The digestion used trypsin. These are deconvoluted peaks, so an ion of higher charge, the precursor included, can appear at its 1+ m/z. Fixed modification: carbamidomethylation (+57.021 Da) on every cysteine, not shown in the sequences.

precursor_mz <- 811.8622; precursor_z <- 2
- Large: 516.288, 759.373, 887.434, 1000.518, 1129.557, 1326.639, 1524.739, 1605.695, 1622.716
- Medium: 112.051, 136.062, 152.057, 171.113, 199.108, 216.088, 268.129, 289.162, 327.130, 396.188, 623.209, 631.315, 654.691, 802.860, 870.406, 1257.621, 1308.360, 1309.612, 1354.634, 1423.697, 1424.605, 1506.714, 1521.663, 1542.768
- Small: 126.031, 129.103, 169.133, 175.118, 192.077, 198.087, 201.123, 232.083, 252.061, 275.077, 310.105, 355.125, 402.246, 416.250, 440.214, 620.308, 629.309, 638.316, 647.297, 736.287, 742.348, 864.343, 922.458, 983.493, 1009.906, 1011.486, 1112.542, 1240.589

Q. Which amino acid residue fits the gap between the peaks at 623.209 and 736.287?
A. The observed gap, 113.078, agrees with the residue mass of leucine or isoleucine (L/I), 113.084.

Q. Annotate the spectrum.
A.
- a2, 171.113
- y1, 175.118
- b2, 199.108
- b3-H3PO4, 268.129
- y2, 289.162
- b4-H3PO4, 396.188
- y3, 402.246
- y4, 516.288
- y10-H2O++, 620.308
- b5, 623.209
- y10++, 629.309
- y5, 631.315
- b6-H3PO4, 638.316
- b6, 736.287
- y6-NH3, 742.348
- y6, 759.373
- precursor-H2O++, 802.860
- b7, 864.343
- y7-NH3, 870.406
- y7, 887.434
- y8-NH3, 983.493
- y8, 1000.518
- y9-NH3, 1112.542
- y9, 1129.557
- y10-NH3, 1240.589
- y10, 1257.621
- y11-H3PO4, 1326.639
- y12-H3PO4, 1423.697
- y11, 1424.605
- y12, 1521.663
- precursor, 1622.716

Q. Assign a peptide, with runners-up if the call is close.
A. TPS[+79.9663]QELQQDNLNR
Assignment confidence: high

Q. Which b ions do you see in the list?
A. b2, b5, b6 and b7.

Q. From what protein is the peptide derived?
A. Voltage-dependent L-type calcium channel subunit alpha (A0A913YKZ0), residues 1623 to 1635; it is shared, with other genes numbering 3.

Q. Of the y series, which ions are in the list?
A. y1, y2, y3, y4, y5, y6, y7, y8, y9, y10, y11 and y12.